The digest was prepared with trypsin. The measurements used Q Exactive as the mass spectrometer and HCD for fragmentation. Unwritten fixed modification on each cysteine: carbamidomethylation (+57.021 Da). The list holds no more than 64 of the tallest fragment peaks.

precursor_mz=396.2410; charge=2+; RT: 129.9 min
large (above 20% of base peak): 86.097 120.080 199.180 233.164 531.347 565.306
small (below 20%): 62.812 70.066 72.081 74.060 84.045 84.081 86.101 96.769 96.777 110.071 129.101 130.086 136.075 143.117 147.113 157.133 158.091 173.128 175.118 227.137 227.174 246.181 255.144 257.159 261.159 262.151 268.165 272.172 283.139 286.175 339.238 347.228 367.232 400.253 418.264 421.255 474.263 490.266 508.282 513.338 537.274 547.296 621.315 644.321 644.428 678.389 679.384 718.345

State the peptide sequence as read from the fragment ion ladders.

The precursor m/z of 396.2410 at charge 2+ translates to a neutral mass of 790.467 Da.

Reading from the C-terminal end, the y series starts at water plus a proton (19.018):
y1 175.118: +156.100 = R
y3 421.255: +246.137 = a gap, perhaps F + V
y4 508.282: +87.027 = S
y5 565.306: +57.024 = G
y6 678.389: +113.083 = L/I
Gap from the last y ion to MH+: 113.09 = L/I

So far the sequence reads LLGS<gap 246.137>R, with masses in place of the unread parts. Any L could be I.

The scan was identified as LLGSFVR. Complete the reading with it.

FV accounts for the 246.137 gap (calc. 246.137).
Calculated mass 790.470 Da; observed 790.467 Da.

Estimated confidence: fairly high
What each peak is: 175.118 y1; 421.255 y3; 508.282 y4; 565.306 y5; 678.389 y6; 227.174 b2; 158.091 y1-NH3; 257.159 y2-NH3; 547.296 y5-H2O; 199.180 a2; 72.081 imm V; 86.097 imm L/I; 120.080 imm F
Probable second peptide in the scan: FLIATVK, charge 2, m/z 396.25; its peaks: 147.113 y1; 246.181 y2; 261.159 b2; 347.228 y3; 418.264 y4; 531.347 y5; 644.428 y6